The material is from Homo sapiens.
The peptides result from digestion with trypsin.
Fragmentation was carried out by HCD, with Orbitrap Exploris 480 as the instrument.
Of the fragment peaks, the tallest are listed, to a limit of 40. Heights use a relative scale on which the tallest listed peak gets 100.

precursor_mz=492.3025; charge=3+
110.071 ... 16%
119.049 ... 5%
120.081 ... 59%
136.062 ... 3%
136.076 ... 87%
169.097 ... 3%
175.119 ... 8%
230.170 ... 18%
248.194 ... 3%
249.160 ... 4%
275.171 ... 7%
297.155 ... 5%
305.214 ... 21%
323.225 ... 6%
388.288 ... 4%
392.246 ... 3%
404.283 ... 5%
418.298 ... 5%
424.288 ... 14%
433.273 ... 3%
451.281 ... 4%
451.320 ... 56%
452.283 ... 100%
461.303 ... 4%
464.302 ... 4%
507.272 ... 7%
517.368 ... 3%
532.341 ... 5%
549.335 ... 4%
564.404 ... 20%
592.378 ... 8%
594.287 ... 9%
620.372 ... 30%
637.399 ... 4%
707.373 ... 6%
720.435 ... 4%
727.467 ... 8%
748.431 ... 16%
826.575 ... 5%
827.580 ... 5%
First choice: (tmtpro)-FPAQYLK(tmtpro)
Certainty: 0.99
Elemental formula: C59[13C]14H113N11[15N]4O16 | Calculated mass: 1473.8841 Da | Intensity explained: 75% | Bond coverage: 6 of 6
Assignments:
110.071 ... 16% = ?
119.049 ... 5% = ?
120.081 ... 59% = imm F
136.062 ... 3% = ?
136.076 ... 87% = imm Y
169.097 ... 3% = internal PA
175.119 ... 8% = ?
230.170 ... 18% = ?
248.194 ... 3% = ?
249.160 ... 4% = ?
275.171 ... 7% = ?
297.155 ... 5% = internal PAQ
305.214 ... 21% = intact tag
323.225 ... 6% = ?
388.288 ... 4% = ?
392.246 ... 3% = ?
404.283 ... 5% = ?
418.298 ... 5% = ?
424.288 ... 14% = a1
433.273 ... 3% = ?
451.281 ... 4% = ?
451.320 ... 56% = y1
452.283 ... 100% = b1
461.303 ... 4% = ?
464.302 ... 4% = ?
507.272 ... 7% = ?
517.368 ... 3% = ?
532.341 ... 5% = ?
549.335 ... 4% = b2
564.404 ... 20% = y2
592.378 ... 8% = a3
594.287 ... 9% = ?
620.372 ... 30% = b3
637.399 ... 4% = ?
707.373 ... 6% = ?
720.435 ... 4% = a4
727.467 ... 8% = y3
748.431 ... 16% = b4
826.575 ... 5% = ?
827.580 ... 5% = ?